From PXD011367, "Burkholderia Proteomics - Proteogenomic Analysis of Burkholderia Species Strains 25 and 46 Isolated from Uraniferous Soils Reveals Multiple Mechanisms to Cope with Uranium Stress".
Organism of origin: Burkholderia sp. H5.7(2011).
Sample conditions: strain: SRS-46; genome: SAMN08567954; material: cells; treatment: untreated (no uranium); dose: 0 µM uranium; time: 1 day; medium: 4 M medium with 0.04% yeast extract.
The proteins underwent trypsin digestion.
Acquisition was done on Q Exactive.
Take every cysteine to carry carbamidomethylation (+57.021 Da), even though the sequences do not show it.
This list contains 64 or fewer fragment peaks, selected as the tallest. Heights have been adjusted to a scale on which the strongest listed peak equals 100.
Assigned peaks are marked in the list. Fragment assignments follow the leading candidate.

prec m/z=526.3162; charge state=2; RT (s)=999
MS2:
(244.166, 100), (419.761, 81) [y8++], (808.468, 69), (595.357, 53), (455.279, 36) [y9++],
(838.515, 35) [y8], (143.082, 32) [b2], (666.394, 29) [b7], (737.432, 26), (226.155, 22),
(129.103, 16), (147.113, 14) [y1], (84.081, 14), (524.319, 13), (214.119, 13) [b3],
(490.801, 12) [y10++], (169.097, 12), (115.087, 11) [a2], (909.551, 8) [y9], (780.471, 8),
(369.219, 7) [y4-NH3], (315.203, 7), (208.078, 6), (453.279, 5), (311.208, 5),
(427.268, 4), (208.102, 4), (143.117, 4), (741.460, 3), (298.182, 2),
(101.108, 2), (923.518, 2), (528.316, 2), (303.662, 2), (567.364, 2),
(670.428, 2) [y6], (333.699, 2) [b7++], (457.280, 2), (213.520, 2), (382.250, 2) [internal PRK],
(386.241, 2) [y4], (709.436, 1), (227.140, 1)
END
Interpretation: AAAAPRKPAAK - more likely than not or AAAAPRKAPAK - less likely
The peaks leave doubt about the order of one residue pair.